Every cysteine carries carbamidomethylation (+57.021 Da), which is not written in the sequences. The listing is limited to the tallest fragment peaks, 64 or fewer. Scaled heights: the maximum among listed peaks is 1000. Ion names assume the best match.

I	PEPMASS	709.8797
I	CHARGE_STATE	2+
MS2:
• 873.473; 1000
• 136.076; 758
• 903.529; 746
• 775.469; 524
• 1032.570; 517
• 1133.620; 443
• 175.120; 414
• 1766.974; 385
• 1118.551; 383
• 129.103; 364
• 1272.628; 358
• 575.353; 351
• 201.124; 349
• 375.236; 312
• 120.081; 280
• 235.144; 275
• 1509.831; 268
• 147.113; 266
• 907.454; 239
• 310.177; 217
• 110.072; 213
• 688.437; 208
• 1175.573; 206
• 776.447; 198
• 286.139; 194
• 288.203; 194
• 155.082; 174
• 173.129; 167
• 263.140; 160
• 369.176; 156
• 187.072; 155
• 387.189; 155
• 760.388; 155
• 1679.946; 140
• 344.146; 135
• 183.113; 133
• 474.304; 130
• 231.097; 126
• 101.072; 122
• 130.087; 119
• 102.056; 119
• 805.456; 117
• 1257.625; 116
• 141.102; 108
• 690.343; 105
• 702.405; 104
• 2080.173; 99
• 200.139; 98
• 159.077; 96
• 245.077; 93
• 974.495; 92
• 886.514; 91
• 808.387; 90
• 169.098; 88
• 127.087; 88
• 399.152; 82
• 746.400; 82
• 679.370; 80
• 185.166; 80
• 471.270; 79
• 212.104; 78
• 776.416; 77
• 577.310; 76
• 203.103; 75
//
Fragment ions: 175.120 [y1]; 288.203 [y2]; 375.236 [y3]; 474.304 [y4]; 575.353 [y5]; 688.437 [y6]; 775.469 [y7]; 903.529 [y8]; 1032.570 [y9]; 1133.620 [y10]; 187.072 [b2]; 286.139 [b3]; 387.189 [b4]; 369.176 [b4-H2O]; 159.077 [a2]; 101.072 [imm. Q]; 102.056 [imm. E]
Proposed peptides:
* ADVTEQSLTVSIR (confidence 99%)
Elemental formula: C59H103N17O23
Calculated monoisotopic mass: 1417.7413 Da
Precursor error: +2.5 ppm
Explained intensity: 35%
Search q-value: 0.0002
Protein: Phosphatase-like protein, putative (TB927.1.3200, Q4GYQ3)
Protein's organism: Trypanosoma brucei

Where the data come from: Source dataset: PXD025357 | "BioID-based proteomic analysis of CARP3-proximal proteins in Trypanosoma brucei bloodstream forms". The material is from Trypanosoma brucei. Proteolytic enzyme: trypsin. Measurements were performed with Q Exactive as the instrument. Peaks come from MaxQuant's processed lists, in which most multiply charged fragments are given as 1+.